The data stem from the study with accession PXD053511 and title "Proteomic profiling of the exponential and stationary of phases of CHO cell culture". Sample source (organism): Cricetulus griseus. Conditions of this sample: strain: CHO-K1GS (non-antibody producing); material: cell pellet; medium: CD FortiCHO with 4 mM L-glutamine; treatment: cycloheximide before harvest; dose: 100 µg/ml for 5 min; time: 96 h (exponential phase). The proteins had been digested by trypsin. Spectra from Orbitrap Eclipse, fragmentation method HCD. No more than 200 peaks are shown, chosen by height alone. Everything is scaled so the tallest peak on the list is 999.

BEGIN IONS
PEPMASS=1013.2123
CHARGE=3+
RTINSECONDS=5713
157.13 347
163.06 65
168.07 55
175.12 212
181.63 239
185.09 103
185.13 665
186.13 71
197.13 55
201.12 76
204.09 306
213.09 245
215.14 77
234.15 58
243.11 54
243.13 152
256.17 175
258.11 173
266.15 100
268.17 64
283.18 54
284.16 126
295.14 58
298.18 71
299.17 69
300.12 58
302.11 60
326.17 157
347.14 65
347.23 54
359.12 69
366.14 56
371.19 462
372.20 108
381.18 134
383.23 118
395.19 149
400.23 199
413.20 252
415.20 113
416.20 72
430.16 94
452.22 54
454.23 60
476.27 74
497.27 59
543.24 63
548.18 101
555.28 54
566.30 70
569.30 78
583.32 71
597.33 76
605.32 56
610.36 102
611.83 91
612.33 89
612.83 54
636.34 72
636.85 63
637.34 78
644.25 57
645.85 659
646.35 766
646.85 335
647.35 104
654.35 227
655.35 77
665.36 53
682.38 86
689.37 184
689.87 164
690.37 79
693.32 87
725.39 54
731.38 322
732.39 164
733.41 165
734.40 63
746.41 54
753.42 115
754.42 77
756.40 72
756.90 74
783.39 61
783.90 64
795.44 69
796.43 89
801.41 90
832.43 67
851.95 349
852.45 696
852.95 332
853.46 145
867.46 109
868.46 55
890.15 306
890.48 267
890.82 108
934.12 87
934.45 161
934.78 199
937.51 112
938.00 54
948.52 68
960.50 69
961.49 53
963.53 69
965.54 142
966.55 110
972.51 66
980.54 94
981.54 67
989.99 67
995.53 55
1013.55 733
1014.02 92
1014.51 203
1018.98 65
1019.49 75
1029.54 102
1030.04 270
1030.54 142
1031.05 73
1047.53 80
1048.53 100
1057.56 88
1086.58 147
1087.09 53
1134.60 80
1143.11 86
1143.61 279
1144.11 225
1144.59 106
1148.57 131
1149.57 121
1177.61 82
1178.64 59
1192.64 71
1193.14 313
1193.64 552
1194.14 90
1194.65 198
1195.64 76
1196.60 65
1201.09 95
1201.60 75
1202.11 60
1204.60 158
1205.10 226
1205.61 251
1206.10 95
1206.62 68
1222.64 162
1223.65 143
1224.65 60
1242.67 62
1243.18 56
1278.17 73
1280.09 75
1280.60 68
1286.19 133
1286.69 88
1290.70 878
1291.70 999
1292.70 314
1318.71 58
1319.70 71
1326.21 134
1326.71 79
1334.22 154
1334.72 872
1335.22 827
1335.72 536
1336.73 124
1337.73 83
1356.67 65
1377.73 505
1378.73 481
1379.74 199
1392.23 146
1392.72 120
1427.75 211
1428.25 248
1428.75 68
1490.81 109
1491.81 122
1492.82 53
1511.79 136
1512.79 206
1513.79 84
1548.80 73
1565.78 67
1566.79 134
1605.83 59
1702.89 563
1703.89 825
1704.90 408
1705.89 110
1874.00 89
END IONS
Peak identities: 157.13 -> a2, 185.13 -> b2, 186.13 -> b2+i, 234.15 -> y2, 243.11 -> int. GQG, 256.17 -> b3, 258.11 -> int. AAD, 266.15 -> int. PSV-H2O, 268.17 -> int. GLP, 284.16 -> int. PSV, 298.18 -> int. ISP, 299.17 -> int. LGQ, 300.12 -> int. DPS, 326.17 -> int. LPD, 347.23 -> y3, 371.19 -> b4, 372.20 -> b4+i, 383.23 -> int. PSVV, 413.20 -> int. PDIS, 476.27 -> y4, 497.27 -> int. PSVVN, 555.28 -> b6, 597.33 -> y10(2+), 605.32 -> y5, 610.36 -> int. PSVVNL, 636.34 -> b7-H2O, 637.34 -> y11-NH3(2+), 645.85 -> y11(2+), 646.35 -> y11(2+)+i, 646.85 -> y11(2+)+2i, 647.35 -> y11(2+)+3i, 654.35 -> b7, 655.35 -> b7+i, 689.37 -> y12(2+), 689.87 -> y12(2+)+i, 690.37 -> y12(2+)+2i, 733.41 -> y6, 734.40 -> y6+i, 753.42 -> b8, 754.42 -> b8+i, 851.95 -> y15(2+), 852.45 -> y15(2+)+i, 852.95 -> y15(2+)+2i, 853.46 -> y15(2+)+3i, 867.46 -> b9, 868.46 -> b9+i, 980.54 -> b10, 981.54 -> b10+i, 1029.54 -> y19(2+), 1134.60 -> y21-NH3(2+), 1143.11 -> y21(2+), 1192.64 -> y22(2+), 1193.64 -> y10, 1194.65 -> a13, 1195.64 -> a13+i, 1222.64 -> b13, 1223.65 -> b13+i, 1224.65 -> b13+2i, 1290.70 -> y11, 1291.70 -> y11+i, 1292.70 -> y11+2i, 1318.71 -> b14-NH3, 1334.22 -> y25(2+), 1377.73 -> y12, 1378.73 -> y12+i, 1379.74 -> y12+2i, 1490.81 -> y13, 1491.81 -> y13+i, 1492.82 -> y13+2i, 1605.83 -> y14, 1702.89 -> y15, 1703.89 -> y15+i, 1704.90 -> y15+2i, 1705.89 -> y15+3i
Match: LAADPSVVNLGQGLPDISPPTYVKEELSK - 99%
Mods: none
Monoisotopic mass: 3036.6019 Da
Precursor mass error: +4.3 ppm
Explained intensity: 49%
Cleavages seen: 20 of 28
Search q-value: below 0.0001
Precursor neutral mass: 3036.615 Da